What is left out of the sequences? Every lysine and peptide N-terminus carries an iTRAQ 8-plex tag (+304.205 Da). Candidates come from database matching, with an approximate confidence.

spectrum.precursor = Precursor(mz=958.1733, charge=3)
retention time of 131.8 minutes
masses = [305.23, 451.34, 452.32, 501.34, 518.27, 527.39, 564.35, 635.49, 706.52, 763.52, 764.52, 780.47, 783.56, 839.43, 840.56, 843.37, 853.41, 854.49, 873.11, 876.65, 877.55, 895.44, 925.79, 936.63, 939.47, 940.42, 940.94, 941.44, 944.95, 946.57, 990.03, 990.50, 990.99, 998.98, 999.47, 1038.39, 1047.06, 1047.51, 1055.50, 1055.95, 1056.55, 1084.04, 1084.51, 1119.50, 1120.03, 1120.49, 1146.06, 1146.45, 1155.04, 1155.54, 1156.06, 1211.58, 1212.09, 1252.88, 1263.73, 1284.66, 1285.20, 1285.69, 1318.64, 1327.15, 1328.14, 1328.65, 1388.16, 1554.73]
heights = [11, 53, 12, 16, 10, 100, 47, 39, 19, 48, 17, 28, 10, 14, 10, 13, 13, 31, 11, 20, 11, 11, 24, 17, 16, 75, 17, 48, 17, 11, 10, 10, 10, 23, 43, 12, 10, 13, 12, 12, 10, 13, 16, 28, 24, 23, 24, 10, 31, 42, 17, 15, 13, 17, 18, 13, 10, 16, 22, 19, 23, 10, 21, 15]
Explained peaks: 451.34 = y1, 452.32 = y1 iso1, 564.35 = y2, 635.49 = y3, 706.52 = y4, 763.52 = y5, 764.52 = y5 iso1, 780.47 = b5, 853.41 = y14^2, 876.65 = y6, 877.55 = y6 iso1, 895.44 = b6, 939.47 = y16^2, 999.47 = b17^2, 1047.51 = y18^2, 1055.50 = b18^2, 1084.51 = b19^2, 1119.50 = b20^2, 1146.06 = b21-H2O^2, 1155.54 = b21^2, 1211.58 = b22^2, 1318.64 = y10, 1554.73 = b13
Proposed peptide: AFSAVDTDGN(deam)GTINAQELGAALK
Confidence in the match: 85%
Other contenders: another sequence or form (15%)
Mods: deamidation on N10
Formula: C110[13C]14H202N32[15N]2O43
Bond coverage: 11 of 22
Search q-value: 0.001
Taxon: Homo sapiens
Stretches of unproven order: A1-V5, D8-G9, N10-I13, N14-E17

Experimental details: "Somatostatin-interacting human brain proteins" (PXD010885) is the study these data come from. Taxon: Homo sapiens. The sample: material: brain frontal lobe extract; clinical group: non-dementia postmortem; extract: streptavidin affinity capture eluate with biotinylated somatostatin peptide baits; mixed baits: SST28, SST14, SST14Δ7–10 control. The sample was digested using trypsin. Acquisition details: instrument Orbitrap Fusion ETD, fragmentation CID. Fragment tolerance: 0.5 m/z.